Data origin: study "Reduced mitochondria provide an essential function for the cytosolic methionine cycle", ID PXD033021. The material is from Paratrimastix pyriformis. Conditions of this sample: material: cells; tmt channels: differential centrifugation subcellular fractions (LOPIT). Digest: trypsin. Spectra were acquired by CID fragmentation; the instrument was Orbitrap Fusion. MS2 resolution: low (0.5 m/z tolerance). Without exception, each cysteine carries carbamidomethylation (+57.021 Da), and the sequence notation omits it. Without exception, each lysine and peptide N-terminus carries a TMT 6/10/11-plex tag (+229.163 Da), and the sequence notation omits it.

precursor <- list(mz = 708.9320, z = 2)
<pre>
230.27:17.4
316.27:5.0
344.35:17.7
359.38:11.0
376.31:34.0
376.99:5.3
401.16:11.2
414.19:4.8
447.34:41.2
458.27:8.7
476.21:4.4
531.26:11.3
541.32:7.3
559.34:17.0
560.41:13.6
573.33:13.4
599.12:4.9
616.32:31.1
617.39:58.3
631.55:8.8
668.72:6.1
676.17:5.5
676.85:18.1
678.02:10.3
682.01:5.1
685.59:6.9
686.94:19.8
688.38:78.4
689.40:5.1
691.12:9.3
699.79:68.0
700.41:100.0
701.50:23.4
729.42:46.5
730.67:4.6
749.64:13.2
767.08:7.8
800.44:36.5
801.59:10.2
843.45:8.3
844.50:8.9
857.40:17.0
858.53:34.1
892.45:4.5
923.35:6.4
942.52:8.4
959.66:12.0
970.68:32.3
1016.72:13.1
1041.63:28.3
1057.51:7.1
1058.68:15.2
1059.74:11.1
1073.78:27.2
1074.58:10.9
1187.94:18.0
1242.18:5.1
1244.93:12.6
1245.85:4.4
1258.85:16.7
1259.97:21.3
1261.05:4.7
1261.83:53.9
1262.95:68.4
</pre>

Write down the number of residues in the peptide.
Residue count: 11.

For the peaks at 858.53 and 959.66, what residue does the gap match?
The separation is 101.13, consistent with threonine (T) at residue mass 101.05.

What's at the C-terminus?
Lysine, i.e. K.

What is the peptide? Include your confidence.
1. NGGTGIAGLAK (99%)

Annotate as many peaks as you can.
376.31 y1, 447.34 y2, 560.41 y3, 617.39 y4, 688.38 y5, 801.59 y6, 858.53 y7, 959.66 y8, 1016.72 y9, 1073.78 y10, 344.35 b1, 401.16 b2, 458.27 b3, 559.34 b4, 616.32 b5, 729.42 b6, 800.44 b7, 857.40 b8, 970.68 b9, 1041.63 b10, 541.32 b4-H2O, 316.27 a1, 531.26 a4, 942.52 y8-NH3 or a9, 700.41 precursor-H2O++, 689.40 y5 isotope, 1074.58 y10 isotope

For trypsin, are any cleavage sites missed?
Missed sites: 0.

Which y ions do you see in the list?
y1, y2, y3, y4, y5, y6, y7, y8, y9 and y10.